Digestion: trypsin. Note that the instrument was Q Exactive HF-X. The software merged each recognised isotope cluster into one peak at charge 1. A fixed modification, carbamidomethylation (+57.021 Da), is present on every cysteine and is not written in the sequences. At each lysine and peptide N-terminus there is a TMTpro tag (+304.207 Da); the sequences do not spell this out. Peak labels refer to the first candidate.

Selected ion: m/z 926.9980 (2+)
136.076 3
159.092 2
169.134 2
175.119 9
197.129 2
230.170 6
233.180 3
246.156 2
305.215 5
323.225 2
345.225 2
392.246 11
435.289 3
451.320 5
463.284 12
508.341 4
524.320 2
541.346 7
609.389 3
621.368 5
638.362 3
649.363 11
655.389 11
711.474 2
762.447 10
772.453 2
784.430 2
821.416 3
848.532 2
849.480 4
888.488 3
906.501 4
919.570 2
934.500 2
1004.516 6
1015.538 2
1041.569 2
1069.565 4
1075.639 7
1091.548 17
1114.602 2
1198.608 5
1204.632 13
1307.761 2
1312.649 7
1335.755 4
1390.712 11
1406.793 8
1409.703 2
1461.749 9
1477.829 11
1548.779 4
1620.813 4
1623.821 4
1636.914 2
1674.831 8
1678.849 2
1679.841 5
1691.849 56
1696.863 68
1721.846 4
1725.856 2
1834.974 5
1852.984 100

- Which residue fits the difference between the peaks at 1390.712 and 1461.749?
  The spacing comes out at 71.037. That corresponds to alanine (A), residue mass 71.037.

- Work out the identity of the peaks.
  175.119	y1 +R
246.156	y2 +A
345.225	y3 +V
541.346	y5 +PV
655.389	y6 +N
784.430	y7 +E
1004.516	y9 +GY
1091.548	y10 +S
1204.632	y11 +L
1390.712	y12 +W
1461.749	y13 +A
392.246	b1 +S
463.284	b2 +A
649.363	b3 +W
762.447	b4 +L
849.480	b5 +S
906.501	b6 +G
1069.565	b7 +Y
1198.608	b8 +E
1312.649	b9 +N
1409.703	b10 +P
524.320	y5-17
638.362	y6-17
888.488	b6-18
435.289	a2
621.368	a3
1041.569	a7
1852.984	parent
136.076	imm. Y
159.092	imm. W
305.215	cleaved tag

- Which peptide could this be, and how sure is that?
  SAWLSGYENPVVAR
Conf.: near certain
Could also be: -

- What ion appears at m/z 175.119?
  That's y1 at m/z 175.119, in other words the last residue (R), charge 1+.

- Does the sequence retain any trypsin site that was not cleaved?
  No, none.

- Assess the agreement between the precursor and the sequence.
  theoretical_mz=926.9975; error=+0.6 ppm.

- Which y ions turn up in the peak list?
  y1, y2, y3, y5, y6, y7, y9, y10, y11, y12 and y13.